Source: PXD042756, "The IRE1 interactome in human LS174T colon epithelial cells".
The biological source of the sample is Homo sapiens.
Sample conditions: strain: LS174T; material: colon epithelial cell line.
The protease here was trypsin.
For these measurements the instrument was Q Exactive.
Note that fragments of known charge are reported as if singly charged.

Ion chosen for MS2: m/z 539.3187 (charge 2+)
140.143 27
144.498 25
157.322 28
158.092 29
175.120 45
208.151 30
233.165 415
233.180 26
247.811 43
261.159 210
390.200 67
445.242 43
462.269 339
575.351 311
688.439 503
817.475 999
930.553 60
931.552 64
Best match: FLELLSLSR
Confidence: very strong
Close rivals: none
Elemental formula: C50H84N12O14 | Theoretical neutral mass: 1076.6230 Da | Precursor error: -0.1 ppm | Backbone bonds with an ion: 6 of 8 | Source protein: Serine/threonine-protein kinase/endoribonuclease IRE2 (ERN2, Q76MJ5) | Position in protein: 399-407 | Taxon: Homo sapiens | Measured neutral mass: 1076.623 Da | Peptide ends: one end was not made by the enzyme
Interpreted peaks:
140.143 27 ?
144.498 25 ?
157.322 28 ?
158.092 29 y1-NH3+
175.120 45 y1+
208.151 30 ?
233.165 415 a2+
233.180 26 ?
247.811 43 ?
261.159 210 b2+
390.200 67 b3+
445.242 43 y4-NH3+
462.269 339 y4+
575.351 311 y5+
688.439 503 y6+
817.475 999 y7+
930.553 60 y8+
931.552 64 y8+ iso1